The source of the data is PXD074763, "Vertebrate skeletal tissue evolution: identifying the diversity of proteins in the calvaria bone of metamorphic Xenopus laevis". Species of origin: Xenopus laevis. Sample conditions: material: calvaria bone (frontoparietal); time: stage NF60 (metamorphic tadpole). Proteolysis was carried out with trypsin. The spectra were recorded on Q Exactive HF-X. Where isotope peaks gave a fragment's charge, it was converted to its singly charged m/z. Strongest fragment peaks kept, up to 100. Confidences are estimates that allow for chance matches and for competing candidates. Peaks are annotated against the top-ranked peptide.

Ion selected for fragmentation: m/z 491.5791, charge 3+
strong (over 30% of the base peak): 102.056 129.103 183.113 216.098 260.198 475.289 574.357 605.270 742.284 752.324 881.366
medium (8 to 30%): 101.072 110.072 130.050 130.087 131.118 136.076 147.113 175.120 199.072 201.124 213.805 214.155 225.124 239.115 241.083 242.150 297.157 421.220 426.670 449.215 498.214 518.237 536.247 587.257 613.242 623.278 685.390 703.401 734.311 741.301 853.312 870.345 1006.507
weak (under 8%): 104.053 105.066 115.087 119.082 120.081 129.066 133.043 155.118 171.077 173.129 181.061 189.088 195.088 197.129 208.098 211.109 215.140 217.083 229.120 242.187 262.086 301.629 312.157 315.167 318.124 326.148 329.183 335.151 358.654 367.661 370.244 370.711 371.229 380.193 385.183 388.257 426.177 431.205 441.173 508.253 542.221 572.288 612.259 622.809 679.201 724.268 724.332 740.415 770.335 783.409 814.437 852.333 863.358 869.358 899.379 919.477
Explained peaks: 147.113 (y1); 260.198 (y2); 388.257 (y3); 475.289 (y4); 574.357 (y5); 703.401 (y6); 919.477 (y8); 1006.507 (y9); 572.288 (y10++); 622.809 (y11++); 229.120 (b2); 770.335 (b7); 899.379 (b8); 129.103 (y1-H2O); 130.087 (y1-NH3); 242.187 (y2-H2O); 370.244 (y3-H2O); 371.229 (y3-NH3); 685.390 (y6-H2O); 814.437 (y7-H2O); 211.109 (b2-H2O); 312.157 (b3-H2O); 449.215 (b4-H2O); 536.247 (b5-H2O); 623.278 (b6-H2O); 752.324 (b7-H2O); 881.366 (b8-H2O); 102.056 (a1); 201.124 (a2); 189.088 (SE-CO internal); 199.072 (SE-H2O internal); 214.155 (QI-CO internal); 216.098 (SQ internal); 217.083 (SE internal); 239.115 (TH internal); 242.150 (QI internal); 297.157 (VSQ-H2O internal); 315.167 (VSQ internal); 326.148 (THS internal); 329.183 (SQI internal); 441.173 (HSSE internal); 101.072 (Imm-Q); 110.072 (Imm-H)
Best hit: EVTHSSEEVSQIK 99%
Theoretical neutral mass: 1471.7155 Da | Mass error: +0.0 ppm | Cleavages seen: 10 of 12 | Measured neutral mass: 1471.715 Da | Stretches of unproven order: E1-V2, S6-E7